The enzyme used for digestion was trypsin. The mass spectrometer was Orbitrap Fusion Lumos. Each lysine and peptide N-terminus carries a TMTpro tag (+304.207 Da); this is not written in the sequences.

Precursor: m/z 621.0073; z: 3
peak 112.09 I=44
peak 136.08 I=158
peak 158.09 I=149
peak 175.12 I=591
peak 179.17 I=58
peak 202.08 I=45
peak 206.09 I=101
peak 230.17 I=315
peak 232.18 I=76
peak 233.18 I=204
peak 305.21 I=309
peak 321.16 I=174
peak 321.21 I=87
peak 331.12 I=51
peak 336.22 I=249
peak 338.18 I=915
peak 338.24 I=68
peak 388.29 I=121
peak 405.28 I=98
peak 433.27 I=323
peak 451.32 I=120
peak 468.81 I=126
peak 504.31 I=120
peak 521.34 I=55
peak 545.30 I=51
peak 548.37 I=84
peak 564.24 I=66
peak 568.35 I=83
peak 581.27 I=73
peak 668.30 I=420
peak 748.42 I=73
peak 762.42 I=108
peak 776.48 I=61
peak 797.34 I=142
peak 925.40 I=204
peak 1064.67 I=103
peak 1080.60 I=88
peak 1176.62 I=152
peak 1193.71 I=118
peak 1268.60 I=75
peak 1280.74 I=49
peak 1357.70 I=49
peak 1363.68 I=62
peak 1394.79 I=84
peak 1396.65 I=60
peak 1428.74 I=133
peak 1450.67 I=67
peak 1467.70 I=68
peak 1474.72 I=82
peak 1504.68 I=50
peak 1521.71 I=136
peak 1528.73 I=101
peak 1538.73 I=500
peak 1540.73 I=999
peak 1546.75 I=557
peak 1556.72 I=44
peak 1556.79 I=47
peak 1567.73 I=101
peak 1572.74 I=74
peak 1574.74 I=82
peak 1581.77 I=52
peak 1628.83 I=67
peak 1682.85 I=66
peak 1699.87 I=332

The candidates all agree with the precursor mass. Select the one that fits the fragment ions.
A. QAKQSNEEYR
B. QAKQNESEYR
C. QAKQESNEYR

Result: C, QAKQESNEYR. Match counts for b and y ions: 12 for A, 12 for B and 16 for C.

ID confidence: 0.99
Explained peaks:
ion	m/z
imm. R-17	112.09
imm. Y	136.08
y1-17	158.09
y1	175.12
SN internal	202.08
cleaved tag	305.21
y2-17	321.16
ESN internal	331.12
y2	338.18
a1	405.28
b1	433.27
b3^2+	468.81
b2	504.31
y4-17	564.24
y4	581.27
y5	668.30
b8^2+	762.42
y6	797.34
y7	925.40
b4	1064.67
b5	1193.71
b6	1280.74
y8	1357.70
b7	1394.79
y9	1428.74